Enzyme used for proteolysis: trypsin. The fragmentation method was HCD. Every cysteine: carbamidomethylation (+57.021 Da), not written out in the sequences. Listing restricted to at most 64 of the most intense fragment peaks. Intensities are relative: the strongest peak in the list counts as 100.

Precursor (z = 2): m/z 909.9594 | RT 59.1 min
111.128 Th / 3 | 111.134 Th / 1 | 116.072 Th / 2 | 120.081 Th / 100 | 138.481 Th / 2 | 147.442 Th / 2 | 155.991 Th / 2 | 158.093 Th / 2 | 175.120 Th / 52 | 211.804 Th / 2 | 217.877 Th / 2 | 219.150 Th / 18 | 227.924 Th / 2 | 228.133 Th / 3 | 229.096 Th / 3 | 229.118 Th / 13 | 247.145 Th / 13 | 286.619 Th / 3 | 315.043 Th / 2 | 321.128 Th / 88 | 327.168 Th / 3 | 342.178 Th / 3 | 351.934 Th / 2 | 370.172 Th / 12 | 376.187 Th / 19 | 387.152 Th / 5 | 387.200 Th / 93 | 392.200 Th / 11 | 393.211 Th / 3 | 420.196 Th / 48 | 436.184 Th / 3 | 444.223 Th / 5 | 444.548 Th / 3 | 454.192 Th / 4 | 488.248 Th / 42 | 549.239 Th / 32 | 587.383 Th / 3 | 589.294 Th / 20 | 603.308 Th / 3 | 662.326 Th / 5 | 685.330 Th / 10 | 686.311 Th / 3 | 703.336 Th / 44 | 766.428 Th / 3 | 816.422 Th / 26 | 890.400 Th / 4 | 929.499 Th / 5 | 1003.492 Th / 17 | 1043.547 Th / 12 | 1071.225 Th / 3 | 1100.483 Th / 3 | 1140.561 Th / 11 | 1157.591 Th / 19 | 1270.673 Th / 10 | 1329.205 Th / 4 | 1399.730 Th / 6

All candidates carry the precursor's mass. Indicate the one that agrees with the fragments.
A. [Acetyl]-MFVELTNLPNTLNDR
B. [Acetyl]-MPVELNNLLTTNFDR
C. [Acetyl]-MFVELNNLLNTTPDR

Selected: C, [Acetyl]-MFVELNNLLNTTPDR.

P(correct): 99%
Annotated peaks: 120.08: imm. F, 158.09: y1-NH3, 175.12: y1, 219.15: int FV-CO, 228.13: int LN, 229.12: int VE, 247.15: int FV, 321.13: b2, 342.18: int LNN, 370.17: y3-NH3, 376.19: int FVE, 387.20: y3, 392.20: a3, 420.20: b3, 488.25: y4, 549.24: b4, 589.29: y5, 662.33: b5, 685.33: y6-H2O, 686.31: y6-NH3, 703.34: y6, 816.42: y7, 890.40: b7, 929.50: y8, 1003.49: b8, 1043.55: y9, 1140.56: y10-NH3, 1157.59: y10, 1270.67: y11, 1399.73: y12